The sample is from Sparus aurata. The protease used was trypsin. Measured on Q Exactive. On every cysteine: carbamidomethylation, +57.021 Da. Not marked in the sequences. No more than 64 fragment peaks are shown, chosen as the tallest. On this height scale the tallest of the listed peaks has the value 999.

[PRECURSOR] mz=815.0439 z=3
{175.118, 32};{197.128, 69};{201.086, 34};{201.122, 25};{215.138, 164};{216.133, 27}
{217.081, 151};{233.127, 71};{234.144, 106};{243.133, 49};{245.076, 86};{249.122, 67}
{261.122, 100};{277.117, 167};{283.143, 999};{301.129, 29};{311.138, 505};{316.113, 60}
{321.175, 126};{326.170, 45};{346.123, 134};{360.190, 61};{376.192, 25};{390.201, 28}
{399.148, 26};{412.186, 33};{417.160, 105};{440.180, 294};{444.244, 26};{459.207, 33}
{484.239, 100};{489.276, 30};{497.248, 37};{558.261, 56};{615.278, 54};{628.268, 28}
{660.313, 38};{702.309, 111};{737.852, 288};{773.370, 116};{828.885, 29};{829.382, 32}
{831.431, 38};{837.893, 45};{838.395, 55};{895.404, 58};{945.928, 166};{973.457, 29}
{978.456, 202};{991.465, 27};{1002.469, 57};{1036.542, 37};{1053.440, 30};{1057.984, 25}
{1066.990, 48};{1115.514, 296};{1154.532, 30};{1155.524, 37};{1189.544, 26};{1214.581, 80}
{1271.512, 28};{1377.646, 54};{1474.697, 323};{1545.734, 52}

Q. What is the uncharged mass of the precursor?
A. 2442.110 Da, i.e. (m/z − 1.00728) × 3.

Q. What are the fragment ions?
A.
* 234.144 = y2 +SK
* 321.175 = y3 +S
* 484.239 = y4 +Y
* 615.278 = y5 +M
* 702.309 = y6 +S
* 978.456 = y8 +YL
* 1115.514 = y9 +H
* 558.261 = y9 2+
* 1214.581 = y10 +V
* 1377.646 = y11 +Y
* 1474.697 = y12 +P
* 737.852 = y12 2+
* 1545.734 = y13 +A
* 773.370 = y13 2+
* 837.893 = y14 2+ +E
* 895.404 = y15 2+ +D
* 945.928 = y16 2+ +T
* 1002.469 = y17 2+ +I
* 1066.990 = y18 2+ +E
* 311.138 = b2 +YF
* 440.180 = b3 +E
* 216.133 = y2-H2O
* 828.885 = y14-H2O 2+
* 829.382 = y14-NH3 2+
* 1057.984 = y18-H2O 2+
* 283.143 = a2
* 412.186 = a3
* 197.128 = internal IT-H2O
* 201.086 = internal EA
* 201.122 = internal LS
* 215.138 = internal IT
* 217.081 = internal TD
* 233.127 = internal PY-CO
* 243.133 = internal EI
* 245.076 = internal DE
* 249.122 = internal FE-CO
* 261.122 = internal PY
* 277.117 = internal FE
* 301.129 = internal HY
* 316.113 = internal DEA
* 346.123 = internal TDE
* 360.190 = internal PYV
* 390.201 = internal FEI
* 417.160 = internal TDEA
* 459.207 = internal EITD
* 497.248 = internal PYVH
* 660.313 = internal PYVHY
* 838.395 = y14 2+ M+1

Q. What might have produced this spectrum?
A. YFEITDEAPYVHYLSMYSSK
ID confidence: 99%